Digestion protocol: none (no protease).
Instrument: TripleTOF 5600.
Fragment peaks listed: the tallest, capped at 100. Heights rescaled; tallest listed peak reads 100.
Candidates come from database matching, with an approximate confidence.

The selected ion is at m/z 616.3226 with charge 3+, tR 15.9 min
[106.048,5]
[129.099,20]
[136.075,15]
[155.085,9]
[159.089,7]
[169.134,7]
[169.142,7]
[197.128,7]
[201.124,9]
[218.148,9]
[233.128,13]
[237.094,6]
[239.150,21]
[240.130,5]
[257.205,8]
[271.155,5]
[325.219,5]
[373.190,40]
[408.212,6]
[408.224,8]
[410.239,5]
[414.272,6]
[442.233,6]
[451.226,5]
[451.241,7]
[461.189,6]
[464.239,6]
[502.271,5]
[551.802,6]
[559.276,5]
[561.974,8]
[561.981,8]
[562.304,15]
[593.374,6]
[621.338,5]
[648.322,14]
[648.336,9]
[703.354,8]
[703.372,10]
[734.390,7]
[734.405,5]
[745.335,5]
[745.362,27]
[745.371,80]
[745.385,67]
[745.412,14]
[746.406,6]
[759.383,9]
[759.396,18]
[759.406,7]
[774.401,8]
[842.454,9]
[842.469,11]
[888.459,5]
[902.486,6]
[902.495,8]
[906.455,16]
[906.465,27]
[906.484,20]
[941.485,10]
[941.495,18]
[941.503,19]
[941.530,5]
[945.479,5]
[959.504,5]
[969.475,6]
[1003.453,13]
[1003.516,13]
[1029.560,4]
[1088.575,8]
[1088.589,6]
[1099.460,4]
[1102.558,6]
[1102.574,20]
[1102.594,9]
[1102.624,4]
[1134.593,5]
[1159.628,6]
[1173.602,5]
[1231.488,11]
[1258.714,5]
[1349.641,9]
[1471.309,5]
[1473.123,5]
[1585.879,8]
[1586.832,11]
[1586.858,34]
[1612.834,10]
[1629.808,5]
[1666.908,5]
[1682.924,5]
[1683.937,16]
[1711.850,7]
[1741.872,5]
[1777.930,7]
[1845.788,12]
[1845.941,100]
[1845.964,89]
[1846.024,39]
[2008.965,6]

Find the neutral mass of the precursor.
1845.946 Da, which is the difference m/z − 1.00728 multiplied by 3.

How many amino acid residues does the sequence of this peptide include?
17 amino acid residues.

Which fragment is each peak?
106.05 y_1 +S, 464.24 y_4 +KET, 648.32 y_6 +PS, 745.37 y_7 +P, 373.19 y_7++, 941.50 y_9 +PV, 1088.58 y_10 +F, 559.28 b_5, 759.38 b_7 +SL, 906.46 b_8 +F, 1003.52 b_9 +P, 502.27 b_9++, 1102.57 b_10 +V, 551.80 b_10++, 1741.87 b_16, 155.09 b_2-H2O, 888.46 b_8-H2O, 410.24 internal PPSK, 442.23 internal PSKE

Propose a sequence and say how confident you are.
TAKEESLFPVPPSKETS
Conf.: 0.99

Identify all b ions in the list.
b5, b7, b8, b9, b10 and b16.